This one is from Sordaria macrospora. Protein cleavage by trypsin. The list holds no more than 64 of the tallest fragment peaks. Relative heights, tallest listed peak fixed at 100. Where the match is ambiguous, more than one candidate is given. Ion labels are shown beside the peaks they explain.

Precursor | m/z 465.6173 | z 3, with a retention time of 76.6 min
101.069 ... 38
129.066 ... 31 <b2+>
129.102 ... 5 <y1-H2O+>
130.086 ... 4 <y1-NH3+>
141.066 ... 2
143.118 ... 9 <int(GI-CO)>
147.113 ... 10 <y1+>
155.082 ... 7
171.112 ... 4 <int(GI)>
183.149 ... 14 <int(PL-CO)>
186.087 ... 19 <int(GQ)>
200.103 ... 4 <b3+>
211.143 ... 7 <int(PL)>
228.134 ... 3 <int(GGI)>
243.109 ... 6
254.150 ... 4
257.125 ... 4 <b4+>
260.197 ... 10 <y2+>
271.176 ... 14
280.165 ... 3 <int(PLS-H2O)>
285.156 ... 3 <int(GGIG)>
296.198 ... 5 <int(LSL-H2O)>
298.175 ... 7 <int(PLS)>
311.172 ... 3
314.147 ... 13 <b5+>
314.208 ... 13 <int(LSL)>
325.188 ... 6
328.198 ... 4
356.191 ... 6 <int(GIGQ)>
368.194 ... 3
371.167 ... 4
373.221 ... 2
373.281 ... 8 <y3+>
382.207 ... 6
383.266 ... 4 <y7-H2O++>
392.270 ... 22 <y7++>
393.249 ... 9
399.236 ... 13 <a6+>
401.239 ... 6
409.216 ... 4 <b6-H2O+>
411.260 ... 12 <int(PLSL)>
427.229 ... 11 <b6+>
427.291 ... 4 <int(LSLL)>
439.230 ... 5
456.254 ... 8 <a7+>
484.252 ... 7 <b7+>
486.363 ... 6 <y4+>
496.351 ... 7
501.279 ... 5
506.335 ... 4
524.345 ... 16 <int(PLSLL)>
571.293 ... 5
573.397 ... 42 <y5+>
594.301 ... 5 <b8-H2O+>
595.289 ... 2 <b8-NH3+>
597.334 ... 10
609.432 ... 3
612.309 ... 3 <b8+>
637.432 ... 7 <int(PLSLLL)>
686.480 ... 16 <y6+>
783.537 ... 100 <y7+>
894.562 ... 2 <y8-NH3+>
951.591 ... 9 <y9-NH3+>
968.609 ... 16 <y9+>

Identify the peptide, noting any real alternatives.
GAAGGIGQPLSLLLK
Confidence in the match: 99%

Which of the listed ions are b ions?
b2, b3, b4, b5, b6, b7 and b8.